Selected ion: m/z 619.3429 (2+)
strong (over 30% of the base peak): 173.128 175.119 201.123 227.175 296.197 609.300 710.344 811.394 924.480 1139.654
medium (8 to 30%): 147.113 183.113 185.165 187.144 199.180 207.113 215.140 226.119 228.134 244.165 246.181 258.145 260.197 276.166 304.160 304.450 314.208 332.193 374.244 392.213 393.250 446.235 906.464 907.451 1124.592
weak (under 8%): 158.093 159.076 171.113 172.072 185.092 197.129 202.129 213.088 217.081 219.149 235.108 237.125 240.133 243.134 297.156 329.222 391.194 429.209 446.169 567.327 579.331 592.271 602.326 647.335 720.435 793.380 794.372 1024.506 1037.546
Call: ISILTTYNGQK [confident, 99%]
Calculated mass: 1236.6714 Da; Mass error: -0.1 ppm; Intensity explained: 63%; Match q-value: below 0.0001; Organism: Homo sapiens; Measured neutral mass: 1236.671 Da; Stretches of unproven order: G9-Q10
Annotated peaks:
y1 147.113
y3 332.193
y4 446.235
y5 609.300
y6 710.344
y7 811.394
y8 924.480
y10 1124.592
b2 201.123
b3 314.208
y2-NH3 258.145
y4-NH3 429.209
y5-NH3 592.271
y7-H2O 793.380
y7-NH3 794.372
y8-H2O 906.464
y8-NH3 907.451
b2-H2O 183.113
b3-H2O 296.197
a2 173.128
int(NG) 172.072
int(LT-CO) 187.144
int(LT-H2O) 197.129
int(IL-CO) 199.180
int(LT) 215.140
int(IL) 227.175

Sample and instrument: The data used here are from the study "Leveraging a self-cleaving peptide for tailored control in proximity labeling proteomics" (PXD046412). The material is from Homo sapiens. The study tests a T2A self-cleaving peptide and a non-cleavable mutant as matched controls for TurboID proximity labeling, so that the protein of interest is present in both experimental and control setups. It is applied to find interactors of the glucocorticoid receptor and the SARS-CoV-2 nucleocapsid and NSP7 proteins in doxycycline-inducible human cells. Conditions of this sample: material: cells; extract: streptavidin pull-down of biotinylated proteins. The protease used was trypsin. Instrument of acquisition: Q Exactive HF. Fragment peaks have been charge-reduced to 1+ wherever their charge could be determined.